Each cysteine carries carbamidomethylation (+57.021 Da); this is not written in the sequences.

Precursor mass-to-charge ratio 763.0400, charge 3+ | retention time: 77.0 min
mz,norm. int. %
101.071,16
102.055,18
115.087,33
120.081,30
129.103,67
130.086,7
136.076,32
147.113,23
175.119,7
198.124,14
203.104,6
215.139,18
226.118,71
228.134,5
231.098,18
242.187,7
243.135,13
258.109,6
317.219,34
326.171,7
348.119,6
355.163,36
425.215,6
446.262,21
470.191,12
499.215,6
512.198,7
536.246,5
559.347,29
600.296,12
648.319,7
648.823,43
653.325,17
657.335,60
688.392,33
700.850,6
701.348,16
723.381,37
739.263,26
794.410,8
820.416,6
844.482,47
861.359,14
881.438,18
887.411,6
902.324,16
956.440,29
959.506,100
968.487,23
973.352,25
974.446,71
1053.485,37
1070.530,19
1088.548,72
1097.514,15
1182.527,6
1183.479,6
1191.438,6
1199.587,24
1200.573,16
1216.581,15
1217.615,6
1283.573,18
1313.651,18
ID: IKNEN(deam)TEGSPQEDGVELEGLK
Confidence in the match: 0.55
Other possibilities: IKN(deam)ENTEGSPQEDGVELEGLK (prob. 0.45)
Neutral mass: 2286.098 Da
Ions assigned, assuming the first: 959.506 is y9; 1088.548 is y10; 974.446 is b9; 226.118 is internal PQ; 129.103 is y1-H2O; 657.335 is y12++; 844.482 is y8; 648.823 is y12-NH3++; 1053.485 is b10-H2O; 355.163 is internal PQE; 317.219 is y3; 688.392 is y6; 559.347 is y5; 956.440 is b9-H2O; 1199.587 is y11-NH3; 147.113 is y1; 446.262 is y4; 1070.530 is y10-H2O; 215.139 is internal EL-CO; 102.055 is imm(E); 1313.651 is y12; 231.098 is internal TE; 101.071 is imm(Q); 701.348 is b6; 198.124 is internal PQ-CO; 243.135 is internal EL; 600.296 is b5; 470.191 is internal PQED; 130.086 is y1-NH3; 242.187 is b2; 258.109 is internal QE; 1182.527 is b11-NH3; 887.411 is b8; 203.104 is internal TE-CO; 700.850 is y13++; 536.246 is b10++

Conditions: The sample derives from Homo sapiens. Experimental condition: material: cell line. Peptides were generated by digestion with trypsin. Peptides were fragmented with HCD.